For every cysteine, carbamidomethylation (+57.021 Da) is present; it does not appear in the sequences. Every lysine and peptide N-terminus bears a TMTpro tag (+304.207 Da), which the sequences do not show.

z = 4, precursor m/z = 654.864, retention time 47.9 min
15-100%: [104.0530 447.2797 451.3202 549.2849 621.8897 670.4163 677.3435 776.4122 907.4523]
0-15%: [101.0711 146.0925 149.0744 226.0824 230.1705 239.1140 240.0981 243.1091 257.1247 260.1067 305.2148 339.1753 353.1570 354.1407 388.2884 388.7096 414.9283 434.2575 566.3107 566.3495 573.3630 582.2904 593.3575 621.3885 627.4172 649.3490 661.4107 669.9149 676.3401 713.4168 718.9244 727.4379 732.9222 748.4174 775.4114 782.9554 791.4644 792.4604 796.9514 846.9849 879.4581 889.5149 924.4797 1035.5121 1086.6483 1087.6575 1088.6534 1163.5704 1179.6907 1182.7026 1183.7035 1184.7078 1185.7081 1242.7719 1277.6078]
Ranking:
* EDQVMQQNPPKFDK - 99%
Molecular formula: C97[13C]21H189N23[15N]6O34S
Share of listed intensity explained: 79%
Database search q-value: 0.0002
Precursor neutral mass: 2615.427 Da
Stretches of unproven order: none
Peak labels: {"101.07": "imm. Q", "104.05": "imm. M", "243.11": "internal QN", "257.12": "internal QQ", "260.11": "internal MQ", "305.21": "intact tag", "414.93": "y5+++", "434.26": "b1", "447.28": "y6+++", "451.32": "y1", "549.28": "b2", "566.35": "y2", "573.36": "y4++", "621.89": "y5++", "627.42": "internal PPK", "649.35": "a3", "661.41": "y6-H2O++", "670.42": "y6++", "677.34": "b3", "713.42": "y3", "718.92": "y7-NH3++", "727.44": "y7++", "748.42": "a4", "776.41": "b4", "782.96": "y8-NH3++", "791.46": "y8++", "792.46": "internal PKFD", "846.98": "y9-NH3++", "879.46": "a5", "889.51": "internal PPKFD", "907.45": "b5", "1035.51": "b6", "1163.57": "b7", "1242.77": "y5", "1277.61": "b8"}

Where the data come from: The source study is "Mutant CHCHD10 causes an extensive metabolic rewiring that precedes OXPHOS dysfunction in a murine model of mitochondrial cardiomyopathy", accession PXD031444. The sample under study is from Mus musculus. The study asks how mutant CHCHD10 drives metabolic rewiring and the mitochondrial integrated stress response in the heart before bioenergetic failure. Heart tissue from CHCHD10 knock-in mutant mice and wild-type controls was profiled by proteomics. Conditions of this sample: material: heart. Digestion of the proteins employed trypsin. Which instrument and fragmentation? Orbitrap Fusion Lumos and HCD.